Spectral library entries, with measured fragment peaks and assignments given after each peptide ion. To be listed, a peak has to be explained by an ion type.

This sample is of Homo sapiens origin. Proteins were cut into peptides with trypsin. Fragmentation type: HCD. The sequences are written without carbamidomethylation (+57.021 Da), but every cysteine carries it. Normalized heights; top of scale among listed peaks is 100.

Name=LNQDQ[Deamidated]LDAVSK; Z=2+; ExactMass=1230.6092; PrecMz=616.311
mz|INTENSITY|Annotation
86.097|100.0|imm L/I
87.056|4.3|imm N
88.040|2.5|imm D
101.071|21.8|imm Q
129.102|7.5|y1-H2O
130.086|7.6|y1-NH3
147.112|8.4|y1
171.112|6.9|internal AV
200.139|4.1|a2
201.123|2.8|internal LD-CO
211.107|8.3|b2-NH3
228.134|14.9|b2
229.117|2.1|internal LD
234.144|24.6|y2
243.108|2.3|internal NQ
244.092|2.7|internal QD
245.075|2.1|internal DQ[Deamidated]
258.145|2.6|internal AVS
333.213|4.3|y3
404.250|9.3|y4
519.276|10.6|y5
632.361|8.3|y6
761.403|3.9|y7
876.423|10.2|y8
1004.480|3.0|y9
1118.536|2.7|y10
P(correct): 99%